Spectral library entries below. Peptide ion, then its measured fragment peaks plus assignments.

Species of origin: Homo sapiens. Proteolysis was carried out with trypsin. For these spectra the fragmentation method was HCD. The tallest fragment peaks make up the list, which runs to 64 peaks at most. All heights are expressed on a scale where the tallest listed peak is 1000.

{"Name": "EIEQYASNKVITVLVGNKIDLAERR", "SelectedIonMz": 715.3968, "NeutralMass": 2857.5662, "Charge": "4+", "mz_array": [1180.168, 1162.574, 1144.561, 1098.645, 1063.642, 1063.117, 1020.104, 963.084, 940.529, 898.539, 873.151, 872.817, 867.147, 866.812, 861.475, 849.506, 849.004, 840.497, 830.138, 829.807, 824.132, 792.463, 787.451, 787.121, 784.447, 783.957, 781.446, 741.938, 733.097, 732.761, 727.095, 711.395, 711.145, 709.418, 709.090, 692.405, 679.846, 645.287, 644.381, 635.862, 627.353, 618.597, 618.352, 586.329, 564.277, 482.220, 461.941, 403.160, 371.192, 354.164, 331.218, 330.176, 322.694, 313.149, 258.108, 243.131, 240.097, 225.122, 215.138, 197.128, 175.118, 136.075, 129.102, 129.065], "intensity_array": [50, 62, 146, 75, 105, 88, 62, 54, 58, 269, 780, 326, 328, 136, 105, 672, 539, 53, 204, 84, 267, 1000, 681, 278, 68, 58, 60, 350, 410, 207, 57, 69, 139, 128, 73, 635, 70, 110, 195, 603, 59, 61, 53, 350, 48, 138, 54, 51, 63, 116, 89, 53, 156, 53, 158, 131, 116, 137, 655, 247, 116, 57, 106, 81], "ann": ["y21^2+", "b10", "b10-18", "y20^2+", "", "y19^2+", "", "", "", "y16^2+", "y23^3+ isotope", "y23^3+", "", "", "", "y15^2+ isotope", "y15^2+", "y15-17^2+", "y22^3+ isotope", "y22^3+", "", "y14^2+", "y21^3+ isotope", "y21^3+", "", "y14-17^2+", "", "y13^2+", "y20^3+ isotope", "y20^3+", "", "parent-17^4+ isotope", "parent-17^4+", "y19^3+ isotope", "y19^3+", "y12^2+", "b12-18^2+", "b5-18", "y5", "y11^2+", "y5-17", "", "", "y10^2+", "", "b4-18", "y12^3+", "", "IEQ internal", "b3-18", "y2", "SNK internal", "y5^2+", "", "EQ internal", "b2", "EQ-18 internal", "b2-18", "a2", "", "y1", "Imm-Y", "", ""]}
Confidence: 0.99

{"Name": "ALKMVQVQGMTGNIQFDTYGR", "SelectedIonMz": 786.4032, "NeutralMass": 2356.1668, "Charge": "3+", "mz_array": [1459.692, 1359.714, 1358.695, 1271.615, 1255.623, 1254.596, 1176.498, 1172.556, 1170.567, 1153.541, 1113.536, 1111.661, 1087.590, 1086.584, 999.496, 955.544, 898.540, 896.398, 886.412, 869.390, 868.398, 772.458, 770.471, 758.353, 755.898, 736.899, 736.403, 729.901, 729.400, 714.410, 685.300, 679.855, 671.401, 663.840, 654.375, 631.840, 630.325, 628.317, 611.282, 586.347, 574.274, 543.338, 496.256, 478.282, 444.267, 434.703, 395.207, 359.177, 356.196, 285.159, 273.122, 272.178, 249.126, 242.153, 232.142, 228.137, 221.130, 213.162, 200.141, 185.166, 175.121, 157.135, 129.104, 120.082], "intensity_array": [112, 109, 103, 209, 112, 58, 89, 56, 278, 69, 125, 63, 74, 62, 245, 132, 92, 131, 1000, 221, 108, 73, 199, 960, 426, 142, 105, 81, 62, 65, 62, 166, 195, 149, 55, 56, 57, 196, 397, 89, 56, 210, 455, 56, 141, 100, 134, 84, 54, 69, 113, 96, 92, 60, 169, 155, 73, 70, 81, 67, 94, 110, 343, 62], "ann": ["y13", "", "b13", "y11", "", "y11-17", "", "", "y10", "y10-17", "y9", "", "b10 isotope", "b10", "y8", "b9", "b8", "", "y7", "y7-17", "y7-18", "", "b7", "y6", "", "b14^2+ isotope", "b14^2+", "", "", "", "", "b13^2+", "b6", "", "b6-17", "", "", "", "y5", "", "", "b5", "y4", "b9^2+", "b4", "y7-18^2+", "y3", "MVQ internal", "QVQ internal", "VQG internal", "TGN internal", "", "", "IQ internal", "y2", "VQ internal", "", "", "VQ-28 internal", "", "y1", "a2", "", "Imm-F"]}
Confidence: 0.99

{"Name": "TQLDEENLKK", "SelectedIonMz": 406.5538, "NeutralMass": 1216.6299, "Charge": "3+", "mz_array": [1128.609, 1043.179, 875.447, 760.427, 631.381, 550.295, 509.931, 502.337, 494.773, 438.230, 432.963, 404.554, 404.224, 380.717, 380.144, 371.630, 355.124, 316.504, 307.191, 275.212, 245.078, 244.165, 242.187, 237.126, 230.934, 230.116, 229.120, 217.083, 212.105, 200.141, 197.130, 195.078, 183.114, 178.051, 175.120, 149.831, 147.114, 130.088, 129.103, 129.096, 120.083, 119.083, 119.076], "intensity_array": [158, 157, 167, 562, 253, 169, 146, 174, 158, 511, 434, 219, 186, 151, 128, 142, 116, 126, 150, 217, 296, 122, 128, 119, 95, 589, 261, 137, 219, 124, 218, 611, 169, 98, 136, 78, 209, 300, 1000, 117, 102, 713, 69], "ann": ["", "", "y7", "y6", "y5", "y9-17^2+", "", "y4", "y8^2+", "y7^2+", "", "", "", "y6^2+", "", "", "", "", "y5-18^2+", "y2", "", "", "", "", "", "b2", "", "", "b2-18", "", "", "", "", "", "", "", "y1", "y1-17", "y1-18", "", "", "", ""]}
Confidence: 0.99